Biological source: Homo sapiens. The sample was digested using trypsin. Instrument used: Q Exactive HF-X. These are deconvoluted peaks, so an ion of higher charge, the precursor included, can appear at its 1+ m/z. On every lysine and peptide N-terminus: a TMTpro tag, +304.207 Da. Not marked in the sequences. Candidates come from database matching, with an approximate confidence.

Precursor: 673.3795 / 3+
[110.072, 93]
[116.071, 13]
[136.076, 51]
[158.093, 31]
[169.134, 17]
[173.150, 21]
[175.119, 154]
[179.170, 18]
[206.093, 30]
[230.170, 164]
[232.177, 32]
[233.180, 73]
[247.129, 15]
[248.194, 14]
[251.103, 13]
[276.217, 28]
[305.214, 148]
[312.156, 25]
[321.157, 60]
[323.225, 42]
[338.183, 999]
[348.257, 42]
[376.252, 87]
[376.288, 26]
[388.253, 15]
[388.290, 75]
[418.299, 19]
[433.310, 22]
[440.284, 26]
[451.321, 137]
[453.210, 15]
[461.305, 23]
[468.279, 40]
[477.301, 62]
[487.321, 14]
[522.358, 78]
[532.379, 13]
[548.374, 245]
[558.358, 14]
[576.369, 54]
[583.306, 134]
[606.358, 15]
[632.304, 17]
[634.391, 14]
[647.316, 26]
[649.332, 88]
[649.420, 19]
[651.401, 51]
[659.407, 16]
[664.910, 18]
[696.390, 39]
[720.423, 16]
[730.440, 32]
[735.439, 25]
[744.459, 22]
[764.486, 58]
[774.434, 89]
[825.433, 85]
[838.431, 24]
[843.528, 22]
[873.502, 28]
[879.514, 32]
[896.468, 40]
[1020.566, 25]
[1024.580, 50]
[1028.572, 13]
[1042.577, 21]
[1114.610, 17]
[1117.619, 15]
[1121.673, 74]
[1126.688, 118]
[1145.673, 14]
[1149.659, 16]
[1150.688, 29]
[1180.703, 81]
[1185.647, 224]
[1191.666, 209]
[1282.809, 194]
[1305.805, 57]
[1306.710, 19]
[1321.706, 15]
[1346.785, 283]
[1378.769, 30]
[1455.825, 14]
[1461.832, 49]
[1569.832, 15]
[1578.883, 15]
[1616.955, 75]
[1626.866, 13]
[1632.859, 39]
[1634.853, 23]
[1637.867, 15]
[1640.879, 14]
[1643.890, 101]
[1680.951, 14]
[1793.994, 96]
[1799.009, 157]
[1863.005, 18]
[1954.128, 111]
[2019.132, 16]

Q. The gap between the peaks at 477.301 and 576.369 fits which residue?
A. Observed difference: 99.068. Matching residue: valine (V). Residue mass: 99.068.

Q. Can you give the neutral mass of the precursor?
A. 2017.117 Da, found by subtracting 1.00728 from the m/z and multiplying the difference by 3.

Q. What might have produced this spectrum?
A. ATVM[Oxidation]DVKPVDYR
Match confidence: 99%
Lower-ranked matches: none in contention

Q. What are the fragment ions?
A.
mz,ion
136.076,Y immonium
158.093,y1-NH3
175.119,y1
305.214,cleaved tag
312.156,internal PVD
321.157,y2-NH3
338.183,y2
348.257,a1
376.252,b1
453.210,y3
477.301,b2
548.374,a3
558.358,b3-H2O
576.369,b3
632.304,y5-NH3
649.332,y5
659.407,b4-CH4SO
744.459,internal DVKP
774.434,b5-CH4SO
838.431,b5
873.502,b6-CH4SO
1180.703,y7
1305.805,b7-CH4SO
1378.769,y9-CH4SO
1578.883,y11-CH4SO
1616.955,b10-CH4SO
1680.951,b10

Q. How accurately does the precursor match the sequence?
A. The calculated m/z comes out at 673.3794, for an error of +0.2 ppm.

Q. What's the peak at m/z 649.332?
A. m/z 649.332 is labelled y5, which refers to the last 5 residues (PVDYR), charge 1+.

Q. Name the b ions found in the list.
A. b1, b2, b3, b5 and b10.